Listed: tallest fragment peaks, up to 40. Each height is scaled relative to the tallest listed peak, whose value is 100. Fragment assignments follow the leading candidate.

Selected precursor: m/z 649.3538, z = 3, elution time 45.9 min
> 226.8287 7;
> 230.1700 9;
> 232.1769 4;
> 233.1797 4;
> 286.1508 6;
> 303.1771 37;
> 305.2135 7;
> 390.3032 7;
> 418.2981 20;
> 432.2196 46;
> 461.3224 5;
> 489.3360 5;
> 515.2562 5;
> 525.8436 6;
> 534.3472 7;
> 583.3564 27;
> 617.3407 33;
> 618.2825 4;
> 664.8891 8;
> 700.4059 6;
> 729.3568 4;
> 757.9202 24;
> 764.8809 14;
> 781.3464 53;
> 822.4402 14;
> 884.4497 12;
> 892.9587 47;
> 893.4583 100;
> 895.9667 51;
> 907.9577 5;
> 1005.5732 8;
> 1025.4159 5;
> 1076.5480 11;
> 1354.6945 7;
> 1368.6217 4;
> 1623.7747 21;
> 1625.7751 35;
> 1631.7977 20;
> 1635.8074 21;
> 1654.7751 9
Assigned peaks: 303.1771 = y2 | 432.2196 = y3 | 618.2825 = y5 | 781.3464 = y6 | 1025.4159 = y8 | 729.3568 = y9^2 | 764.8809 = y10^2 | 418.2981 = b1 | 489.3360 = b2 | 461.3224 = b3^2 | 525.8436 = b4^2 | 583.3564 = b5^2 | 664.8891 = b6^2 | 700.4059 = b7^2 | 757.9202 = b8^2 | 822.4402 = b9^2 | 286.1508 = y2-NH3 | 390.3032 = a1 | 305.2135 = intact tag
Rank 1: [+304.2071]-IAK[+304.2071]EDYADEQR, 0.99
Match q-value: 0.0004
Protein: Uncharacterized protein (Bd3304, Q6MI66)
Residues: 222-232
Organism: Bdellovibrio bacteriovorus
Measured neutral mass: 1945.040 Da
Order not shown by the fragments: Q10-R11

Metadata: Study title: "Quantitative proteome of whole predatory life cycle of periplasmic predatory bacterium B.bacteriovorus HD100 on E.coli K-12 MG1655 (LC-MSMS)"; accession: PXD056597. Sampled organism(s): Bdellovibrio bacteriovorus HD100. Experimental condition: strain: HD100 and K-12 MG1655; material: cell pellet; genotype: wild type; medium: Ca/HEPES buffer. The digestion used trypsin. MS/MS acquired on Orbitrap Fusion Lumos.